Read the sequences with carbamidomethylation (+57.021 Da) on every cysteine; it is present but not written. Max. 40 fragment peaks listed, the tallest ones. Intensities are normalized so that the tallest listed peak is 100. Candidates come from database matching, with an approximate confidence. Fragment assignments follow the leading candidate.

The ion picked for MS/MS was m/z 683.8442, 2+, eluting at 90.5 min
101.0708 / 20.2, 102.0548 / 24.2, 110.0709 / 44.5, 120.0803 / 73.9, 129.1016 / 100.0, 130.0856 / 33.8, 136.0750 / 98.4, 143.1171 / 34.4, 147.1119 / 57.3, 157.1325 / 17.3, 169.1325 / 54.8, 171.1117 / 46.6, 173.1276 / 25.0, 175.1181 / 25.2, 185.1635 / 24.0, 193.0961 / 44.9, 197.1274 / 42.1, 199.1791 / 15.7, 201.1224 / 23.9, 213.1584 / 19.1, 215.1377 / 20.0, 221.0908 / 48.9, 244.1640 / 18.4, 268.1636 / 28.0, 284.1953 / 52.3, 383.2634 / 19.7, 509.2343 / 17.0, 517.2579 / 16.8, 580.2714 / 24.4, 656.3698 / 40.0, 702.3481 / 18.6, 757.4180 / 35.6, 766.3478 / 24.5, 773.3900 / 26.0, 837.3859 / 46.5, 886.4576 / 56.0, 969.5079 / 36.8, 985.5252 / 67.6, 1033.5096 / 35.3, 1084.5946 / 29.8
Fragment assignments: y1 +K = 147.11, y5 = 509.23, y6 +A = 580.27, y7 +W = 766.35, y8 +A = 837.39, y10 +PV = 1033.51, y10++ = 517.26, b2 +GY = 221.09, y1-H2O = 129.10, y1-NH3 = 130.09, y2-NH3 = 201.12, y7-CH4SO = 702.35, y8-CH4SO = 773.39, y10-CH4SO = 969.51, a2 = 193.10, int PVA = 268.16, imm. Y = 136.08
Best hit: GYLPVAWASGM[Oxidation]AK
Certainty: confident
Modifications: oxidation on M11 | Molecular formula: C63H95N15O17S | Calculated monoisotopic mass: 1365.6751 Da | Error: -0.9 ppm | Intensity explained: 46% | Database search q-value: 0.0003

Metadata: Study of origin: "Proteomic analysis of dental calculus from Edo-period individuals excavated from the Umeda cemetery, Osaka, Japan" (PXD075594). Sample conditions: organism: Homo sapiens; material: dental calculus (archaeological). Protease for the digest: trypsin. The instrument in this experiment was Q Exactive Plus; ions were fragmented by HCD.